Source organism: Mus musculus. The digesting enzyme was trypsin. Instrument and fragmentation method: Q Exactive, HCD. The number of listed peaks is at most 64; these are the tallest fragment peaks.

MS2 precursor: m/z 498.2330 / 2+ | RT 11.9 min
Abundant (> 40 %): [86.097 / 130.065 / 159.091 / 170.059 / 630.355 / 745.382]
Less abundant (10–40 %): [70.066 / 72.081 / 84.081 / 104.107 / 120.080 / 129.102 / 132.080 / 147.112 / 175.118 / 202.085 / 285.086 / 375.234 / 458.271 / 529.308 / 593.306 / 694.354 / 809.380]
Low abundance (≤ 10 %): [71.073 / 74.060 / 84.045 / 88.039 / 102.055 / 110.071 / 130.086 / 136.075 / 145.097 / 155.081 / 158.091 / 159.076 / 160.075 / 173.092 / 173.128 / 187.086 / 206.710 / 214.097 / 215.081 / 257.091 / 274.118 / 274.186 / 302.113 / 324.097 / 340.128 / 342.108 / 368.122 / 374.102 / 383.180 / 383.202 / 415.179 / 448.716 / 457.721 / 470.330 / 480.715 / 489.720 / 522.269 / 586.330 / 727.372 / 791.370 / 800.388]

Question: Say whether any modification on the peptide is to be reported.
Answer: Yes; oxidation on M5.

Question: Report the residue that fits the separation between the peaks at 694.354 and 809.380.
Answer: Peak-to-peak difference 115.026; matches aspartate (D), residue mass 115.027.

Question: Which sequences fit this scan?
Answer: {"WDTAM(+15.99)TVR": "99%"}

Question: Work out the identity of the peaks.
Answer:
72.081 imm. V
74.060 imm. T
88.039 imm. D
158.091 y1-NH3
159.091 imm. W
175.118 y1
274.118 a2
274.186 y2
302.113 b2
375.234 y3
458.271 y4-CH4SO
489.720 p-NH3²⁺
522.269 y4
529.308 y5-CH4SO
593.306 y5
630.355 y6-CH4SO
694.354 y6
745.382 y7-CH4SO
791.370 y7-H2O
809.380 y7

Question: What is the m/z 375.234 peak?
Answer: That's y3 at m/z 375.234, in other words the last 3 residues (TVR), charge 1+.

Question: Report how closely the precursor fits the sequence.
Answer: Theoretical m/z = 498.2344, thus error = -2.8 ppm.